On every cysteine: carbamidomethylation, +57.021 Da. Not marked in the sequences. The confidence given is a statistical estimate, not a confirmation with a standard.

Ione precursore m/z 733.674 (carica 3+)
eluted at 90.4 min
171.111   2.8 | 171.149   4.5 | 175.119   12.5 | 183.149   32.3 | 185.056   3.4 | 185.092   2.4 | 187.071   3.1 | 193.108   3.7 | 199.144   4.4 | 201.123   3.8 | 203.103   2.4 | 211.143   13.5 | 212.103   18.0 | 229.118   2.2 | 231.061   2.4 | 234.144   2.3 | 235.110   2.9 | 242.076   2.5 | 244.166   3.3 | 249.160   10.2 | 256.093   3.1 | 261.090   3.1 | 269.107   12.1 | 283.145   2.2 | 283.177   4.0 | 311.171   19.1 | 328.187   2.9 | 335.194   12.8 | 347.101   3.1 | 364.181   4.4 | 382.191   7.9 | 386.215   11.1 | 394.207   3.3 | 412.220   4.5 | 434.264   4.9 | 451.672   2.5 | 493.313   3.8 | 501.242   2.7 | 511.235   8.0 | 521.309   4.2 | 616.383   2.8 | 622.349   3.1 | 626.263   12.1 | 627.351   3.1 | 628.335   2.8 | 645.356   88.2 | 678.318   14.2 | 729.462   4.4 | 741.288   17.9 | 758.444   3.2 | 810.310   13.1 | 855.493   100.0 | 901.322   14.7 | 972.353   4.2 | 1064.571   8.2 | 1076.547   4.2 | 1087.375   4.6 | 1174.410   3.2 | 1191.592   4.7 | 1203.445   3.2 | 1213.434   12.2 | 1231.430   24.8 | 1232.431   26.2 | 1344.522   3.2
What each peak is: y2 +SK (234.144), y3 +T (335.194), y4 +V (434.264), y6 +PN (645.356), y7 +L (758.444), y8 +P (855.493), b2 +HM (269.107), b3 +I (382.191), b4 +E (511.235), b5 +D (626.263), b6 +D (741.288), b7 +C (901.322), b8 +A (972.353), b9 +D (1087.375), b10 +S (1174.410), b11 +G (1231.430), b12 +I (1344.522), y6-18 (627.351), y6-17 (628.335), b3-18 (364.181), b11-18 (1213.434), a11 (1203.445), int GI (171.111), int IP-28 (183.149), int AD (187.071), int VT (201.123), int IP (211.143), int PN (212.103), int DD (231.061), int PNV (311.171), int DCA (347.101), int PNVT (412.220), int PLPNV (521.309), b11 isotope (1232.431)
Leading candidate: HMIEDDCADSGIPLPNVTSK (very strong, 99%)
Mods: only the fixed ones | Molecular formula: C91H147N25O34S2 | Theoretical neutral mass: 2197.9984 Da | Intensity explained: 77% | Backbone bonds with an ion: 16 of 19 | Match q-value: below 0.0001 | Precursor neutral mass: 2198.000 Da | Residues the ladder does not order: H1-M2, P15-N16, S19-K20

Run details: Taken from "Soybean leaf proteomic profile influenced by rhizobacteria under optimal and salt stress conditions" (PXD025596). In terms of species, the sample is from Glycine max. Experimental condition: material: leaf; setting: growth chamber, vermiculite; time: 28 days after planting. The protease here was trypsin. Measurements were performed with Q Exactive HF as the instrument.